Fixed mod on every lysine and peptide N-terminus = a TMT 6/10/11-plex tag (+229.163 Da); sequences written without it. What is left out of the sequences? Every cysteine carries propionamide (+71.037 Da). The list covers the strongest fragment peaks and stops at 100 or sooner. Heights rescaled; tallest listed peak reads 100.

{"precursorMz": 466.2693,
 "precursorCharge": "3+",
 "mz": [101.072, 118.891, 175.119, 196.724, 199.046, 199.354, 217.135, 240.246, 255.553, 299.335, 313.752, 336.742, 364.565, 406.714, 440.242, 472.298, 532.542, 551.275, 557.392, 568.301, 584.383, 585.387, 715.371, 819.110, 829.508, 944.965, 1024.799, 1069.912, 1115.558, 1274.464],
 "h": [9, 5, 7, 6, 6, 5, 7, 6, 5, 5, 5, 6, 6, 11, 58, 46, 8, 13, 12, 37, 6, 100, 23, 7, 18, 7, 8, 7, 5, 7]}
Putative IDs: {"LELPFQGAHR": "99%"}
Formula: C61[13C]4H102N17[15N]O16
Calculated monoisotopic mass: 1395.7826 Da
Precursor error: +2.5 ppm
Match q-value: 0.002
Source protein: Myelin-associated glycoprotein (Mag, P20917)
Measured neutral mass: 1395.786 Da
Peptide ends: one end was not made by the enzyme
Ion assignments: 101.072 is imm(Q) | 175.119 is y1 | 406.714 is y7^2 | 440.242 is y4 | 472.298 is b2 | 551.275 is y5-NH3 | 557.392 is a3 | 568.301 is y5 | 585.387 is b3 | 715.371 is y6 | 829.508 is b5

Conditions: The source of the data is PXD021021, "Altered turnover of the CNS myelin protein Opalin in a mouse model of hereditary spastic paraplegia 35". The sample under study is from Mus musculus. Sample conditions: material: brain myelin; mixed conditions: wild type and FA2H knockout at 6, 13 and 17 months. Enzyme: trypsin. Recorded on LTQ Orbitrap Velos. Peaks come from MaxQuant's processed lists, in which most multiply charged fragments are given as 1+.